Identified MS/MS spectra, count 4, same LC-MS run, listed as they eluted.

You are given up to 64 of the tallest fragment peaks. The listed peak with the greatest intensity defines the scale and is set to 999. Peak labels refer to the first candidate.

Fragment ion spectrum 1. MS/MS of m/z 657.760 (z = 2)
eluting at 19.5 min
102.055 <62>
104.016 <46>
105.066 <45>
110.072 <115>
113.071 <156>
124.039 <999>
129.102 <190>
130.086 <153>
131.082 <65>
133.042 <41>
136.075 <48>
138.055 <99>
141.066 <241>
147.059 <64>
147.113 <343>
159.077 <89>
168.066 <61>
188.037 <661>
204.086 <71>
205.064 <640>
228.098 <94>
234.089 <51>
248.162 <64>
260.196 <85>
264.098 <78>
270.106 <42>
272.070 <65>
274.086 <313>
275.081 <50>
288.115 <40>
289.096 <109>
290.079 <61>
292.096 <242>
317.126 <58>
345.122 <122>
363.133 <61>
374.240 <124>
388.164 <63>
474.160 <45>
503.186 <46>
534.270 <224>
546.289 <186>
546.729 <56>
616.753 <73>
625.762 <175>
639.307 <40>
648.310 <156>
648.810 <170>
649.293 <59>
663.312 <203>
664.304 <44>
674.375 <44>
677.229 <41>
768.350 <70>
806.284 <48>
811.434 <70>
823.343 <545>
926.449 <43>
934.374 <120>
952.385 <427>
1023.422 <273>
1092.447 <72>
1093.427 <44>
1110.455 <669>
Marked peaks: 147.113 -> y1 | 260.196 -> y2 | 374.240 -> y3 | 534.270 -> y4 | 663.312 -> y5 | 823.343 -> y6 | 952.385 -> y7 | 1023.422 -> y8 | 1110.455 -> y9 | 205.064 -> b2 | 292.096 -> b3 | 363.133 -> b4 | 129.102 -> y1-H2O | 130.086 -> y1-NH3 | 934.374 -> y7-H2O | 1092.447 -> y9-H2O | 1093.427 -> y9-NH3 | 546.729 -> y9-H2O++ | 141.066 -> b2-CH4SO | 228.098 -> b3-CH4SO | 274.086 -> b3-H2O | 345.122 -> b4-H2O | 474.160 -> b5-H2O | 264.098 -> a3 | 625.762 -> precursor-CH4SO++ | 131.082 -> int(SA-CO) | 159.077 -> int(SA) | 272.070 -> int(EC[Carbamidomethyl]-H2O) | 275.081 -> int(C[Carbamidomethyl]N) | 290.079 -> int(EC[Carbamidomethyl]) | 388.164 -> int(C[Carbamidomethyl]NI) | 102.055 -> imm. E | 133.042 -> imm. C(cam)
Suggested sequence: GM[Oxidation]SAEC[Carbamidomethyl]EC[Carbamidomethyl]NIK
Est. probability: 0.99
Alternative assignments: none close
PTMs: oxidation on M2, carbamidomethylation on C6 and carbamidomethylation on C8
Chemical formula: C49H83N15O21S3
Calculated mass: 1313.5050 Da
Cleavages seen: 9 of 10
Species: Homo sapiens

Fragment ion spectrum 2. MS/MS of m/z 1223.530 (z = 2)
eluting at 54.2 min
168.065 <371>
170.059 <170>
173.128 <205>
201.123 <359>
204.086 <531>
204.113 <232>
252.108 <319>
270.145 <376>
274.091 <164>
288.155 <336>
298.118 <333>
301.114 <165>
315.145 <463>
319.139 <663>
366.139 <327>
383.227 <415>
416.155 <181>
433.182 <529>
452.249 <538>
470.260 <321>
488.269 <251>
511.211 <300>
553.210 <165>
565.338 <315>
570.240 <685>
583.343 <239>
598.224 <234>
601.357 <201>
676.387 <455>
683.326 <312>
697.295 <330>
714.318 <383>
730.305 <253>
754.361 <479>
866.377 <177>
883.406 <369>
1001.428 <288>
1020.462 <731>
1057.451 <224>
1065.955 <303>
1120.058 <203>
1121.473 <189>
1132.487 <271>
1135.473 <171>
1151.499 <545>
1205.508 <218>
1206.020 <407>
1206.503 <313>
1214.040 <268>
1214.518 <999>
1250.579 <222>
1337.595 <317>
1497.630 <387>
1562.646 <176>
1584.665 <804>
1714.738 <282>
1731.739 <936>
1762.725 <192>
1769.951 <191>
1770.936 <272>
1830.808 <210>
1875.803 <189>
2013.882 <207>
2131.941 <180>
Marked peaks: 319.139 -> y2 | 433.182 -> y3 | 570.240 -> y4 | 683.326 -> y5 | 754.361 -> y6 | 883.406 -> y7 | 1020.462 -> y8 | 1151.499 -> y9 | 1250.579 -> y10 | 1337.595 -> y11 | 1497.630 -> y12 | 1584.665 -> y13 | 1731.739 -> y14 | 866.377 -> y14++ | 1830.808 -> y15 | 1001.428 -> y17++ | 1065.955 -> y18++ | 315.145 -> b2 | 714.318 -> b6 | 1562.646 -> b13 | 1762.725 -> b15 | 1875.803 -> b16 | 1132.487 -> b19++ | 416.155 -> y3-NH3 | 553.210 -> y4-NH3 | 1057.451 -> y18-NH3++ | 1121.473 -> y19-NH3++ | 298.118 -> b2-NH3 | 598.224 -> b5-NH3 | 697.295 -> b6-NH3 | 1214.518 -> precursor-NH3++ | 252.108 -> int(HN) | 301.114 -> int(EGN)
Suggested sequence: WQEGNVFSC[Carbamidomethyl]SVMHEALHNHY via the M+1 peak
Est. probability: 0.90
Alternative assignments: none close
PTMs: carbamidomethylation on C9
Chemical formula: C107H149N31O32S2
Calculated mass: 2444.0426 Da
Cleavages seen: 17 of 19
Species: Homo sapiens

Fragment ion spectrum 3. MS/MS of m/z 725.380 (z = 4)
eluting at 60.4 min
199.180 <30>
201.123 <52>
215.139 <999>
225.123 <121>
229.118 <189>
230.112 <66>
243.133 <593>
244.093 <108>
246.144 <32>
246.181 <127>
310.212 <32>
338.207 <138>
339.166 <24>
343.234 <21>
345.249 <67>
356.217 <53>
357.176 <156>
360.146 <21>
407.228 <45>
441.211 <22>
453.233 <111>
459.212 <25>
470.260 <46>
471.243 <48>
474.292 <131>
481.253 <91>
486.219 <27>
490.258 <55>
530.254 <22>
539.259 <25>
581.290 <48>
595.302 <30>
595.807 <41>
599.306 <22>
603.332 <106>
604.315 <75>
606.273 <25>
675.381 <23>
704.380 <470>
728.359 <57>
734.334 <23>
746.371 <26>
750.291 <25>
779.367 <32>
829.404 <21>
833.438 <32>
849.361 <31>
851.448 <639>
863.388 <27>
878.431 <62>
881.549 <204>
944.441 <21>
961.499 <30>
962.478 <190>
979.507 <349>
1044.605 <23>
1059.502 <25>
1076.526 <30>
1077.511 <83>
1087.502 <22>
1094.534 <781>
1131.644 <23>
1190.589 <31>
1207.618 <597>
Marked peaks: 246.181 -> y2 | 345.249 -> y3 | 474.292 -> y4 | 603.332 -> y5 | 704.380 -> y6 | 851.448 -> y7 | 833.438 -> y7-H2O | 338.207 -> int(EIL-H2O) | 356.217 -> int(EIL) | 471.243 -> int(EILD)
Suggested sequence: VC[Carbamidomethyl]C[Carbamidomethyl]NGTRVFVQKEILDKFTEEVVK
Est. probability: 0.90
Alternative assignments: none close
PTMs: carbamidomethylation on C2 and carbamidomethylation on C3
Chemical formula: C127H208N34O39S2
Calculated mass: 2897.4779 Da
Cleavages seen: 6 of 23
Species: Homo sapiens

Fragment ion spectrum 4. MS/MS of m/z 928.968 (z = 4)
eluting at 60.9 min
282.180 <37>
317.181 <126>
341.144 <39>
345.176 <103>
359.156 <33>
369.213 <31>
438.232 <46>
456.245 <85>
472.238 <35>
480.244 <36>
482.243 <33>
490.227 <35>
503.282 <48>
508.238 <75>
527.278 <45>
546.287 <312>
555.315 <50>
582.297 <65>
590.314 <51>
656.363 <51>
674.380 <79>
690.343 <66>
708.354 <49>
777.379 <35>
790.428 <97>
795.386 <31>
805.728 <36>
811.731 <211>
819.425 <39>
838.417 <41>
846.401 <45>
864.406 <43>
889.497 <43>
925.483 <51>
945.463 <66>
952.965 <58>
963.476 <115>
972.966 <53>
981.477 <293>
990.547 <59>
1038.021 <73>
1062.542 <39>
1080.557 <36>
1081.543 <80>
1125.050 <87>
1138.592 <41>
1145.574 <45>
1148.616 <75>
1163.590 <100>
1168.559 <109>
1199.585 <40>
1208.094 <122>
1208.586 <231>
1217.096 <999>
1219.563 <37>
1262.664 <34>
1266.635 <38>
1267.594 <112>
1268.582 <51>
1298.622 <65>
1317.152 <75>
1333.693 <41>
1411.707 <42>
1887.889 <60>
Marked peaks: 546.287 -> y5 | 674.380 -> y6 | 925.483 -> y8 | 1138.592 -> y10 | 1298.622 -> y11 | 1411.707 -> y12 | 838.417 -> y14++ | 952.965 -> y16++ | 1038.021 -> y18++ | 1081.543 -> y19++ | 1125.050 -> y20++ | 1168.559 -> y21++ | 1217.096 -> y22++ | 811.731 -> y22+++ | 1266.635 -> y23++ | 1317.152 -> y24++ | 345.176 -> b4 | 508.238 -> b5 | 708.354 -> b7 | 795.386 -> b8 | 981.477 -> b10 | 1080.557 -> b11 | 1887.889 -> y16-NH3 | 972.966 -> y17-NH3++ | 1208.094 -> y22-H2O++ | 1208.586 -> y22-NH3++ | 490.227 -> b5-H2O | 690.343 -> b7-H2O | 777.379 -> b8-H2O | 864.406 -> b9-H2O | 963.476 -> b10-H2O | 1062.542 -> b11-H2O | 1163.590 -> b12-H2O | 1262.664 -> b13-H2O | 317.181 -> a4 | 480.244 -> a5 | 359.156 -> int(PSSS) | 472.238 -> int(PSSSL)
Suggested sequence: SSGLYSLSSVVTVPSSSLGTQTYIC[Carbamidomethyl]NVNHKPSNTK
Est. probability: 0.99
Alternative assignments: none close
PTMs: carbamidomethylation on C25
Chemical formula: C159H258N44O56S
Calculated mass: 3711.8414 Da
Cleavages seen: 20 of 34

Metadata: Taxonomy: Homo sapiens. Conditions of this sample: material: serum antibodies; clinical group: pemphigus; extract: desmoglein affinity-purified (bound) fraction; method: LC-MS/MS, Q Exactive Plus. For these spectra the fragmentation method was HCD.